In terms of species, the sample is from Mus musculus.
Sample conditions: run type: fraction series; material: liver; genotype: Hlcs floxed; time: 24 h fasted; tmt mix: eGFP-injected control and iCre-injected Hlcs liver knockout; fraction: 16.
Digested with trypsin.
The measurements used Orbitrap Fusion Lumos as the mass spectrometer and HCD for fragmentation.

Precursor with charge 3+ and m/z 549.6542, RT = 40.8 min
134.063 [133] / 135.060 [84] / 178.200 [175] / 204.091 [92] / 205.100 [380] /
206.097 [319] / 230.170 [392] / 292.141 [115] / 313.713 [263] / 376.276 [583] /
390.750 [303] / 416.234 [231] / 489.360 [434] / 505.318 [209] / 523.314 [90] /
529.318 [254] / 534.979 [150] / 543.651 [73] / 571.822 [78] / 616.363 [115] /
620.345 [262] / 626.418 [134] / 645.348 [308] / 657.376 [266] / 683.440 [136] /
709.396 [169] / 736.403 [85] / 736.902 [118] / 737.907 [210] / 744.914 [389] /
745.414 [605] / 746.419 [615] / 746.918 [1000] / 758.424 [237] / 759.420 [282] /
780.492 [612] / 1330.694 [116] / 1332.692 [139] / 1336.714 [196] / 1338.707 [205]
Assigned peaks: 376.276: y1+, 505.318: y2+, 620.345: y3+, 616.363: y8++, 416.234: b2+, 529.318: b3+, 657.376: b4+, 758.424: b5+, 571.822: b8++, 759.420: y4-NH3+, 543.651: parent-H2O+++, 230.170: tag ion
Proposed peptides:
#1 (+229.16)-GELQTIRDEK(+229.16) (very strong)
Modifications: a TMT 6/10/11-plex tag on the N-terminus and a TMT 6/10/11-plex tag on K10
Backbone bonds with an ion: 7 of 9
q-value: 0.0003
Protein: GRIP and coiled-coil domain-containing protein 1 (Gcc1, Q9D4H2)
Residues: 304-313
Order not shown by the fragments: G1-E2, I6-R7